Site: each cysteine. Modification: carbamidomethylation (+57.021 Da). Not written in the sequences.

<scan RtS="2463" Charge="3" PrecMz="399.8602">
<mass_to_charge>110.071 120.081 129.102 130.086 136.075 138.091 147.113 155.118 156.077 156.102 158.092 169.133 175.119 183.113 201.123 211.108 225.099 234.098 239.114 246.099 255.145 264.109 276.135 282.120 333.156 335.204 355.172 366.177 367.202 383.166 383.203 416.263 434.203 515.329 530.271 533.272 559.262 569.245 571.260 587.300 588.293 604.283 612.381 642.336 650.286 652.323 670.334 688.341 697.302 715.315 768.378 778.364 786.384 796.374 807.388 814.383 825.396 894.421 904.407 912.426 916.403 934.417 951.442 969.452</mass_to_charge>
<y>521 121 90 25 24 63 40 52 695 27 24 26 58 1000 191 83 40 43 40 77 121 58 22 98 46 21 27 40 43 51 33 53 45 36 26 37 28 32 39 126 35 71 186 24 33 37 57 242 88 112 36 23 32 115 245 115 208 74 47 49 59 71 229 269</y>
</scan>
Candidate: EVGSHTGFQVH
Match confidence: confident
Mods: none; Chemical formula: C52H76N16O17; Calculated monoisotopic mass: 1196.5574 Da; Matched intensity: 56%; Bond coverage: 9 of 10; Observed mass: 1196.559 Da; Peptide ends: one end was not made by the enzyme
Annotation:
156.077,y(1)
110.071,H immonium
969.452,y(9)
807.388,y(7)-H2O
688.341,y(6)
951.442,y(9)-H2O
825.396,y(7)
201.123,a(2)
587.300,y(5)
255.145,y(2)
120.081,F immonium
282.120,int GSH
211.108,b(2)-H2O
894.421,y(8)-H2O
264.109,int GSH-H2O
670.334,y(6)-H2O
383.166,int GSHT
912.426,y(8)
333.156,int GFQ
434.203,int TGFQ
225.099,int SH
239.114,int HT
366.177,y(3)-NH3
650.286,b(7)-H2O
383.203,y(3)
530.271,y(4)
276.135,int FQ

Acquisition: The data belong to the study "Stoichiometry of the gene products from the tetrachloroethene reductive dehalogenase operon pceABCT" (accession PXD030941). The proteins underwent trypsin digestion. The measurements were made on Orbitrap Exploris 480.